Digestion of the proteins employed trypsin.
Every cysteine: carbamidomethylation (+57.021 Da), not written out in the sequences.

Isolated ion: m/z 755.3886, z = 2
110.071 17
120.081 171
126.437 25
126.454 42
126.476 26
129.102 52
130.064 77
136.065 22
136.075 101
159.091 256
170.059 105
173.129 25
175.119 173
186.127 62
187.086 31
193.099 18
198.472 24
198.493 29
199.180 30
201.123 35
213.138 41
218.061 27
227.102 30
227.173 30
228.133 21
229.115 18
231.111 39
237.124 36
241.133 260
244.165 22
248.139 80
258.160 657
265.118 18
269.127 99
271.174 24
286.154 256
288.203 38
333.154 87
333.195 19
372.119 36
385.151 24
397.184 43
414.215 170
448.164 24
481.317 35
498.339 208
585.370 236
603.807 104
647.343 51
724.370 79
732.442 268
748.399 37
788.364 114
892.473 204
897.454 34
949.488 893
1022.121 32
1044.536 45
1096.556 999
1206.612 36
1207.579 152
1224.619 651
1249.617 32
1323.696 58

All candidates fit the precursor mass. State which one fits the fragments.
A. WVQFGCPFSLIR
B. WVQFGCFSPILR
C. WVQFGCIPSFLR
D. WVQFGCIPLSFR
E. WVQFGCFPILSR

WVQFGCFSPILR, option B.

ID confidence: 99%
Fragment assignments:
ion	m/z
y9+	1096.556
y8+	949.488
a2+	258.160
y10+	1224.619
y6+	732.442
immonium W	159.091
b2+	286.154
y5+	585.370
y4+	498.339
y7+	892.473
y1+	175.119
immonium F	120.081
b3+	414.215
y10-NH3+	1207.579
y10-H2O++	603.807
internal QFG	333.154
y11+	1323.696
b3-NH3+	397.184
y2+	288.203
y10-H2O+	1206.612
y4-NH3+	481.317
internal IL	227.173
internal IL-CO	199.180
internal GC	218.061
y2-NH3+	271.174
internal VQ	228.133